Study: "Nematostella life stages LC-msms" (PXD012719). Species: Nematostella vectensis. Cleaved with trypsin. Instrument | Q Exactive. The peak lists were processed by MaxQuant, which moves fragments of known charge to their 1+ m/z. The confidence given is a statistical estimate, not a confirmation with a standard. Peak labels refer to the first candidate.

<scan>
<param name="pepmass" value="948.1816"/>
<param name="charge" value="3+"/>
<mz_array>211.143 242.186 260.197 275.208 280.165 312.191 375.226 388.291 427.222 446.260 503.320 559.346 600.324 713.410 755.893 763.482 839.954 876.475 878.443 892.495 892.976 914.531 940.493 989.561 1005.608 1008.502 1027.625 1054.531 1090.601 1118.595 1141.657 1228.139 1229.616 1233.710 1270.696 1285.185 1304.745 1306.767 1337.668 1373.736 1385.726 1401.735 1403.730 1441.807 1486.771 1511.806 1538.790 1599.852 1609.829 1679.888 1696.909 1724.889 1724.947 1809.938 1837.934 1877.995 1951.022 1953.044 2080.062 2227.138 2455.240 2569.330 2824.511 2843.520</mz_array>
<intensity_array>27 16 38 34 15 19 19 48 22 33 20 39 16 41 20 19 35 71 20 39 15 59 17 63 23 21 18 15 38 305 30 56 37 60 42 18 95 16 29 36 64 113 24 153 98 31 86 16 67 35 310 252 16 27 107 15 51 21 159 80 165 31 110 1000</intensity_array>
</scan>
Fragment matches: 275.208 y2, 388.291 y3, 503.320 y4, 763.482 y6, 1005.608 y8, 1233.710 y10, 1304.745 y11, 1441.807 y12, 1724.947 y14, 600.324 b6, 713.410 b7, 876.475 b8, 989.561 b9, 1118.595 b10, 1401.735 b12, 1538.790 b13, 1609.829 b14, 1837.934 b16, 1951.022 b17, 2080.062 b18, 2227.138 b19, 2455.240 b21, 1228.139 b21 2+, 1090.601 a10, 1373.736 a12, 1809.938 a16, 242.186 internal-LK
What it could be:
- RPGAFAIYLEPWHADILEFLDLKK (confidence 0.99)
Monoisotopic mass: 2841.5218 Da; Precursor mass error: +0.4 ppm; Explained intensity: 43%; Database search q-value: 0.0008; Protein match: Ribonucleoside-diphosphate reductase (NEMVEDRAFT_v1g158066, A7RFW8); Organism: Nematostella vectensis